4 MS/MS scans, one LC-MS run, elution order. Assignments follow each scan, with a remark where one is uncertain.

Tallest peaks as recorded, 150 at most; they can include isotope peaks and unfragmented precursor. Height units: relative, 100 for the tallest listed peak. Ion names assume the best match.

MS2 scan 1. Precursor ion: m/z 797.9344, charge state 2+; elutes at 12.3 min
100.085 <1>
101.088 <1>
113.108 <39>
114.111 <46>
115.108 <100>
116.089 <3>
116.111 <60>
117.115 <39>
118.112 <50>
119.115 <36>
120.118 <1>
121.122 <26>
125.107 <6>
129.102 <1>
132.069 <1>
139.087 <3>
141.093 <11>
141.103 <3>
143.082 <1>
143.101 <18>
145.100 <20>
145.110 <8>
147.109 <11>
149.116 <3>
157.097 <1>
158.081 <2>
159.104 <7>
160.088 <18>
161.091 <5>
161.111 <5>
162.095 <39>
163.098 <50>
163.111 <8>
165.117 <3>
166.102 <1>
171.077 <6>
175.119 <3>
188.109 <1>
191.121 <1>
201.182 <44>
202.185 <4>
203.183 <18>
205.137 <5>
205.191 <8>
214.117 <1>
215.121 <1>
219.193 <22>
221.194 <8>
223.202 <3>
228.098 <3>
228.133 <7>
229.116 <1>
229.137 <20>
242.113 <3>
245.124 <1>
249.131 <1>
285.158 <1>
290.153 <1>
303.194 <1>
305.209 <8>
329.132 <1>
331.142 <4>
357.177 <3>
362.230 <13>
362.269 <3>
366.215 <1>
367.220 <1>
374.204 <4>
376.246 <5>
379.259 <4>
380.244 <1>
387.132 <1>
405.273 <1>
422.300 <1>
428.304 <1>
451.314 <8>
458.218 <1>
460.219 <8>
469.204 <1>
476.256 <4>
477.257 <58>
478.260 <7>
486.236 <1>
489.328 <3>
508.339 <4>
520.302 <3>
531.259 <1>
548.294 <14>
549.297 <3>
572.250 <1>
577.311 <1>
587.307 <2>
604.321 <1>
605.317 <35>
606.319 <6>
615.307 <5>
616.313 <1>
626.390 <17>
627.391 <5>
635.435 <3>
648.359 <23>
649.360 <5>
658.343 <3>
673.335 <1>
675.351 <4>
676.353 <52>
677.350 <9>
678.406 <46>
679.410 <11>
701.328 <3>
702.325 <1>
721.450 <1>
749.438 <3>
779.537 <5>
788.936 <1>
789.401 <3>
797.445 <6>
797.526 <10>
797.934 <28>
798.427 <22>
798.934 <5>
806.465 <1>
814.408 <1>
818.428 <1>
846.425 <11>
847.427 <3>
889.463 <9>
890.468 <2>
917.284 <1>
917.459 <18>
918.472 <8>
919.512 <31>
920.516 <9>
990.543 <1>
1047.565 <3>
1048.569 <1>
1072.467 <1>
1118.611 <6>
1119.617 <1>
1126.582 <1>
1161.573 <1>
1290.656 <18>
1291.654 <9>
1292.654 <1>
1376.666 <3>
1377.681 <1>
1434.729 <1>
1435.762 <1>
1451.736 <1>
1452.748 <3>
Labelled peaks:
m/z 113.108: reporter ion
m/z 114.111: reporter ion
m/z 115.108: reporter ion
m/z 116.111: reporter ion
m/z 117.115: reporter ion
m/z 118.112: reporter ion
m/z 119.115: reporter ion
m/z 120.118: reporter ion
m/z 121.122: reporter ion
m/z 228.098: int(P[+15.9949]GG)
m/z 242.113: int(GAP[+15.9949])
m/z 305.209: cleaved tag
m/z 362.230: b1
m/z 451.314: y1
m/z 469.204: int(P[+15.9949]GAP[+15.9949]GG)
m/z 477.257: b2
m/z 478.260: b2 iso1
m/z 508.339: y2
m/z 520.302: a3
m/z 548.294: b3
m/z 549.297: b3 iso1
m/z 587.307: b4-H2O
m/z 605.317: b4
m/z 606.319: b4 iso1
m/z 648.359: a5
m/z 649.360: a5 iso1
m/z 658.343: b5-H2O
m/z 676.353: b5
m/z 677.350: b5 iso1
m/z 678.406: y4
m/z 679.410: y4 iso1
m/z 749.438: y5
m/z 788.936: precursor-H2O^2+
m/z 789.401: b6
m/z 797.934: precursor^2+
m/z 806.465: y6
m/z 818.428: a7
m/z 846.425: b7
m/z 847.427: b7 iso1
m/z 889.463: a8
m/z 890.468: a8 iso1
m/z 917.459: b8
m/z 919.512: y7
m/z 920.516: y7 iso1
m/z 990.543: y8
m/z 1047.565: y9
m/z 1048.569: y9 iso1
m/z 1118.611: y10
m/z 1119.617: y10 iso1
Suggested sequence: [+304.2054]-GDAGAP[+15.9949]GAP[+15.9949]GGK[+304.2054]
Match probability: 75%
Alternatives: none in contention

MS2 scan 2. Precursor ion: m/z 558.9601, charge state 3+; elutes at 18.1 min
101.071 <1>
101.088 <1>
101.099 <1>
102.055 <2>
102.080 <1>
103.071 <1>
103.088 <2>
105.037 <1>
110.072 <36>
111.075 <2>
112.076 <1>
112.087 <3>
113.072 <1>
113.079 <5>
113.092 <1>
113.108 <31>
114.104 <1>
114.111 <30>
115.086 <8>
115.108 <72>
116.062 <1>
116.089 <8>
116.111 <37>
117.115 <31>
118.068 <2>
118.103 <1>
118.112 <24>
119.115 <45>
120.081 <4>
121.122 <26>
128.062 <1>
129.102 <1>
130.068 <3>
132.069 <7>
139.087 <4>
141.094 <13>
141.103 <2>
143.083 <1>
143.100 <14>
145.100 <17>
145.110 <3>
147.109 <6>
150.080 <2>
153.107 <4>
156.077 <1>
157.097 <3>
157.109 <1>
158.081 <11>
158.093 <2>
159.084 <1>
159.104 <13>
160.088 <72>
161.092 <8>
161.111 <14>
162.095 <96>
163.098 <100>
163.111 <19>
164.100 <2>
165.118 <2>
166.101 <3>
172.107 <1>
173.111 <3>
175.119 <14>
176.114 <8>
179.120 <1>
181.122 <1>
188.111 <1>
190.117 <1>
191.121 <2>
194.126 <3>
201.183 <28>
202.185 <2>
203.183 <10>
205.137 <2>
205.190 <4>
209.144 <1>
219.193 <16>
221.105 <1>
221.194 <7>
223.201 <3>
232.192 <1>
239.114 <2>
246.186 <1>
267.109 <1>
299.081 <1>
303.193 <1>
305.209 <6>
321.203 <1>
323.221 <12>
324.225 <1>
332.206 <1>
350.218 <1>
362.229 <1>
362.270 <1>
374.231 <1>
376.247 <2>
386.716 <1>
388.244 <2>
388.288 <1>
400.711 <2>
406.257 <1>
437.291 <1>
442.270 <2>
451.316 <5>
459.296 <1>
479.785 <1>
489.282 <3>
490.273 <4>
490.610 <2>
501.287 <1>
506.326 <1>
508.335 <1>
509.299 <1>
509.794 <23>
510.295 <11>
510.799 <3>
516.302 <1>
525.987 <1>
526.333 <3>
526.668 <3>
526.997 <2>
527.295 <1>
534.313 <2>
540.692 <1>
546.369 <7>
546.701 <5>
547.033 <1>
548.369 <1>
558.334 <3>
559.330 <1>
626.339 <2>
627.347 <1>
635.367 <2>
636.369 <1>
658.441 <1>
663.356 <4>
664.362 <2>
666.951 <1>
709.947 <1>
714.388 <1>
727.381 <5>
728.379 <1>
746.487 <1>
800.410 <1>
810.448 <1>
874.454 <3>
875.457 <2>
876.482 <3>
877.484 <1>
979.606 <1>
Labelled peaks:
m/z 101.071: Imm-Q
m/z 102.055: Imm-E
m/z 110.072: Imm-H
m/z 111.075: Imm-H iso1
m/z 112.087: Imm-R-NH3
m/z 113.108: reporter ion
m/z 114.104: reporter ion
m/z 114.111: reporter ion
m/z 115.108: reporter ion
m/z 116.111: reporter ion
m/z 117.115: reporter ion
m/z 118.103: reporter ion
m/z 118.112: reporter ion
m/z 119.115: reporter ion
m/z 121.122: reporter ion
m/z 157.109: y1-H2O
m/z 158.093: y1-NH3
m/z 175.119: y1
m/z 305.209: cleaved tag
m/z 400.711: b4^2+
m/z 406.257: b1
m/z 489.282: y4
m/z 506.326: a2
m/z 516.302: b2-H2O
m/z 534.313: b2
m/z 626.339: y5
m/z 627.347: y5 iso1
m/z 635.367: a3
m/z 636.369: a3 iso1
m/z 663.356: b3
m/z 664.362: b3 iso1
m/z 727.381: y6
m/z 728.379: y6 iso1
m/z 800.410: b4
m/z 874.454: y7
m/z 875.457: y7 iso1
Suggested sequence: [+304.2054]-TQEHFTHNTVR picked at isotope +1
Match probability: 85%
Alternatives: none in contention
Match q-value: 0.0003

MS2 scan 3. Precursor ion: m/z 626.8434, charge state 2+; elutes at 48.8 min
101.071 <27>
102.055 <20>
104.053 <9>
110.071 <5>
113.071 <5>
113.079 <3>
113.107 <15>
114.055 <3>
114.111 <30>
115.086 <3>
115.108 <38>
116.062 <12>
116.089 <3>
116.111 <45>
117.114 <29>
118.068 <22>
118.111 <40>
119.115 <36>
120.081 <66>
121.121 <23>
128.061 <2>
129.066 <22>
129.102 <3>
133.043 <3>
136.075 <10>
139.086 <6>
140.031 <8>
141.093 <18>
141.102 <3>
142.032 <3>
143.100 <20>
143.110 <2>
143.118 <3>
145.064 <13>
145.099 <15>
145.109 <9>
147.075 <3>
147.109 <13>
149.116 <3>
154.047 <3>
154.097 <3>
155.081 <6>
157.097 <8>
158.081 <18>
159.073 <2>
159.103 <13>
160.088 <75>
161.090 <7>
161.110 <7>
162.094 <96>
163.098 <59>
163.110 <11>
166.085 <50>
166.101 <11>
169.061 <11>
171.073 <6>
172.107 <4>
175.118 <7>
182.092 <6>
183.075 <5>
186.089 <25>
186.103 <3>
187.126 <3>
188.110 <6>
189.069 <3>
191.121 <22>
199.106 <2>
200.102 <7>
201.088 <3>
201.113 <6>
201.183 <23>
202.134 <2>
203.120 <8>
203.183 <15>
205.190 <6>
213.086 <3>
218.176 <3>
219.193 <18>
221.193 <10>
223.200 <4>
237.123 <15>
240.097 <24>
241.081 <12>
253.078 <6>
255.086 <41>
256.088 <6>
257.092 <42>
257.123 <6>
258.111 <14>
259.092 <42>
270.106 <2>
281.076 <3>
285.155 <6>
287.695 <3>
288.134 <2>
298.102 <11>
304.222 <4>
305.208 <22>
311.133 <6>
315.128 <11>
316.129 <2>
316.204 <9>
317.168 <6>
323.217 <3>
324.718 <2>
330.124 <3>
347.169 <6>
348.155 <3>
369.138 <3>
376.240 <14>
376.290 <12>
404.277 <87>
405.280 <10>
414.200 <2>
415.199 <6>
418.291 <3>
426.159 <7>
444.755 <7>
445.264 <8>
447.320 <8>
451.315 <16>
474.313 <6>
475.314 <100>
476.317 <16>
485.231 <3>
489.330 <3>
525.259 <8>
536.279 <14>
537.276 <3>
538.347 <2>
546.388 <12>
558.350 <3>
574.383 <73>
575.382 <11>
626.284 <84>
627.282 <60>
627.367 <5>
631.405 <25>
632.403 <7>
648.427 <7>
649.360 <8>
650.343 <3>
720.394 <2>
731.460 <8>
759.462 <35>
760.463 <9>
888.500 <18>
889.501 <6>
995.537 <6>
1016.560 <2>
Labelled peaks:
m/z 101.071: Imm-Q
m/z 102.055: Imm-E
m/z 113.107: reporter ion
m/z 114.111: reporter ion
m/z 115.108: reporter ion
m/z 116.111: reporter ion
m/z 117.114: reporter ion
m/z 118.111: reporter ion
m/z 119.115: reporter ion
m/z 121.121: reporter ion
m/z 166.085: y1
m/z 237.123: y2
m/z 285.155: int(VGQ)
m/z 315.128: int(GQE)
m/z 316.129: int(GQE) iso1
m/z 347.169: y3-H2O
m/z 348.155: y3-NH3
m/z 404.277: b1
m/z 405.280: b1 iso1
m/z 447.320: a2
m/z 475.314: b2
m/z 476.317: b2 iso1
m/z 546.388: a3
m/z 574.383: b3
m/z 575.382: b3 iso1
m/z 631.405: b4
m/z 632.403: b4 iso1
m/z 759.462: b5
m/z 760.463: b5 iso1
m/z 888.500: b6
m/z 889.501: b6 iso1
m/z 1016.560: b7
Suggested sequence: [+304.2054]-VAVGQEQAF
Match probability: 99%
Alternatives: none in contention
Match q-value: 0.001

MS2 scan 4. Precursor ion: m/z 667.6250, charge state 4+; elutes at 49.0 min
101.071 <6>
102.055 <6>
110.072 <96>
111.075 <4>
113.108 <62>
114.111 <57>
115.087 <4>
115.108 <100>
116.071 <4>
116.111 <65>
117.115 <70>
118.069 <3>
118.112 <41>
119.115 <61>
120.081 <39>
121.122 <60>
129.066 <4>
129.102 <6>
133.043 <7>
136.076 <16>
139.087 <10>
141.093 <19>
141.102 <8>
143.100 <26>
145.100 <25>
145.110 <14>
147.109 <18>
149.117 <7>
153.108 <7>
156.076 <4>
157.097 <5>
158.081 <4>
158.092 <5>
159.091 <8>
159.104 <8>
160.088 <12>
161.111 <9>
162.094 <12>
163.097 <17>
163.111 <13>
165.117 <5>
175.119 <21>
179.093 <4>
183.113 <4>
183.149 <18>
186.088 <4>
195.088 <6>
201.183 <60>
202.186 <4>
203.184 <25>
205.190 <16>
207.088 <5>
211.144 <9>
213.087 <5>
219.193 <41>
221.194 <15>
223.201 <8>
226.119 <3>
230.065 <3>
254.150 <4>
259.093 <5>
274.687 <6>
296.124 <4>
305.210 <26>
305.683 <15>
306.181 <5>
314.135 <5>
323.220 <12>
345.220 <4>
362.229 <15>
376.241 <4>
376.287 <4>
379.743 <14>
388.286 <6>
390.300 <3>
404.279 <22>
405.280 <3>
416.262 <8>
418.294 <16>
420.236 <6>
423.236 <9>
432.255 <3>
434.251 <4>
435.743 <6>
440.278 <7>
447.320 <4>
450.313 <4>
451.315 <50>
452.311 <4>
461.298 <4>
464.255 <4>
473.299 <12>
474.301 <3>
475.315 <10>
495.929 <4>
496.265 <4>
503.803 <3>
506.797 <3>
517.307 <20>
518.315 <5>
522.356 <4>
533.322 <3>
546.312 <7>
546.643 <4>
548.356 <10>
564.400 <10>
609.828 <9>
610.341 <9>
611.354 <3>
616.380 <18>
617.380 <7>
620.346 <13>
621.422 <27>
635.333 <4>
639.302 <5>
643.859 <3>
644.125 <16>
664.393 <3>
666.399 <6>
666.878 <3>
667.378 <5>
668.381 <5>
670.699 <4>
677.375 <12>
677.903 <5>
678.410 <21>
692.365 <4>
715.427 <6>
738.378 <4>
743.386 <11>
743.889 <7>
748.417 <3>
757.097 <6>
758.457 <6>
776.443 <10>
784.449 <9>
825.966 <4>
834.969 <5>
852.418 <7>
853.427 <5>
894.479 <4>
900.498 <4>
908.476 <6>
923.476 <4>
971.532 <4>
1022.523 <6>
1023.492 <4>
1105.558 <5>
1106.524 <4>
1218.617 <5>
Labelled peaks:
m/z 101.071: Imm-Q
m/z 113.108: reporter ion
m/z 114.111: reporter ion
m/z 115.108: reporter ion
m/z 116.111: reporter ion
m/z 117.115: reporter ion
m/z 118.112: reporter ion
m/z 119.115: reporter ion
m/z 121.122: reporter ion
m/z 133.043: Imm-C(cam)
m/z 158.092: y1-NH3
m/z 175.119: y1
m/z 305.210: cleaved tag
m/z 345.220: y3
m/z 362.229: b1
m/z 416.262: y4
m/z 447.320: a2
m/z 475.315: b2
m/z 517.307: y5
m/z 518.315: y5 iso1
m/z 616.380: y6
m/z 617.380: y6 iso1
m/z 692.365: b4
m/z 743.386: b8^2+
m/z 743.889: b8^2+ iso1
Suggested sequence: [+304.2054]-GLC[+57.0215]GSC[+57.0215]NK[+304.2054]PIAGQVVTALGR picked at isotope +1
Match probability: 85%
Alternatives: none in contention
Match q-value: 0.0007

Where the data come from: Organism of origin: Homo sapiens. Tissue ground in liquid nitrogen, extracted in SDS/DTT/Tris buffer at 95 °C with sonication, tryptic digestion, iTRAQ labelling, LC-MS/MS on a Q Exactive. The sample: material: uterosacral ligament connective tissue. Protease used: trypsin. Tandem mass spectra were obtained on Q Exactive.